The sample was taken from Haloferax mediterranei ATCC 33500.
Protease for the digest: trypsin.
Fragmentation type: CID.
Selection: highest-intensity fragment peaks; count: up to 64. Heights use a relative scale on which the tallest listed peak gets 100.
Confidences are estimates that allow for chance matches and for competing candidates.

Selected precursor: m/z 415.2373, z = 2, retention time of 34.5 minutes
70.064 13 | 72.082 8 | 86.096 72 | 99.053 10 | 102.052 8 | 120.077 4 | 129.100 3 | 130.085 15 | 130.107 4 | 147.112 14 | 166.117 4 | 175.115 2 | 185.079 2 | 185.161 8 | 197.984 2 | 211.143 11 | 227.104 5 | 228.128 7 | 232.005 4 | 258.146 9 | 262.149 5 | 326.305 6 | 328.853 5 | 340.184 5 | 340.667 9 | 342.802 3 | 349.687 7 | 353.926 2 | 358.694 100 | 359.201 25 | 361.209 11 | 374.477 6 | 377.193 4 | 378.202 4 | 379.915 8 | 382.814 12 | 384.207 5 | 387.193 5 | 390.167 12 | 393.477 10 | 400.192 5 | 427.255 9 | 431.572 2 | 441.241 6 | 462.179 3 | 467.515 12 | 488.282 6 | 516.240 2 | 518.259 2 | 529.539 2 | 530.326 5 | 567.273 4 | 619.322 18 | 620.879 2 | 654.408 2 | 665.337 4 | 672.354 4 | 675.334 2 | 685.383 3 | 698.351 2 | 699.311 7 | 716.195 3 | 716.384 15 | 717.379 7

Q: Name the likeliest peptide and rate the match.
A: LPEITEK, 85%

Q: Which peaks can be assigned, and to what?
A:
ion	m/z
imm. P	70.064
imm. L/I	86.096
y1-H2O	129.100
y1-NH3	130.085
y1	147.112
b2	211.143
y2-H2O	258.146
b3	340.184
y6-H2O++	349.687
y6++	358.694
y5	619.322
y6	716.384

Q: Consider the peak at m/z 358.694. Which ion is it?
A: The peak at m/z 358.694 is y6++: the last 6 residues (PEITEK), charge 2+.

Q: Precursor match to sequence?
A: We calculate m/z 415.2369, so the error is +0.9 ppm.

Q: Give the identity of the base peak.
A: What appears at m/z 358.694 is y6++, namely the last 6 residues (PEITEK), charge 2+.